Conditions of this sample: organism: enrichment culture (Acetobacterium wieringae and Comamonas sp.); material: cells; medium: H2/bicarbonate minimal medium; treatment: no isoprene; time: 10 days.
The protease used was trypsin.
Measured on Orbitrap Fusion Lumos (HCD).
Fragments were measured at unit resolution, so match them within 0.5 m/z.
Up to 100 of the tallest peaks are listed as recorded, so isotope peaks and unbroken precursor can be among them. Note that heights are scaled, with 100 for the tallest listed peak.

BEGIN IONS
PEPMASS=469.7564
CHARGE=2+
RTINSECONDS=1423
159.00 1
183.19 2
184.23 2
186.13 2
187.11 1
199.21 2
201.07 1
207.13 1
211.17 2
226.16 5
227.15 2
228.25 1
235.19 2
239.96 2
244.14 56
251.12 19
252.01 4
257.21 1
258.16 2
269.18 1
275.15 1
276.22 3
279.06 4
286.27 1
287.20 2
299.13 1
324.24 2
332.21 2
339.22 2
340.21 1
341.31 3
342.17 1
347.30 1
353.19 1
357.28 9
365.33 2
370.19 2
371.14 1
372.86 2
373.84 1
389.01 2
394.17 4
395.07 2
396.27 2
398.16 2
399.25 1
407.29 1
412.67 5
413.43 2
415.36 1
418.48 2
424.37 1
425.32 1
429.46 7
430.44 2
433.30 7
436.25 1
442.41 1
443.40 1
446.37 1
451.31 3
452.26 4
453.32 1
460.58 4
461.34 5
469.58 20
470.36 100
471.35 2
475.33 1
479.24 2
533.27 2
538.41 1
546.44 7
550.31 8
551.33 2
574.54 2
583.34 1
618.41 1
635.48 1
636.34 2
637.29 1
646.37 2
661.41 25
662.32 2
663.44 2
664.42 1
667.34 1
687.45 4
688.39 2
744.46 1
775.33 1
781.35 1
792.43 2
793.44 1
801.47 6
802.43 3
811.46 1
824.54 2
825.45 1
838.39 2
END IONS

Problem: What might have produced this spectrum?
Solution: HNLNALEK (0.99)

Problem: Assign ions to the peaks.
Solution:
* 235.19 = b2-NH3
* 258.16 = y2-H2O
* 276.22 = y2
* 347.30 = b3-H2O
* 479.24 = b4
* 533.27 = b5-NH3
* 550.31 = b5
* 551.33 = b5 M+1
* 646.37 = b6-NH3
* 663.44 = b6
* 687.45 = y6
* 792.43 = b7
* 793.44 = b7 M+1
* 801.47 = y7
* 802.43 = y7 M+1

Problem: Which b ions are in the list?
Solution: b4, b5, b6 and b7.

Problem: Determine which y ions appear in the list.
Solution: y2, y6 and y7.

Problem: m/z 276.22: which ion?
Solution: The peak at m/z 276.22 is y2: the last 2 residues (EK), charge 1+.

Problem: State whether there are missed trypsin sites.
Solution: The peptide contains none.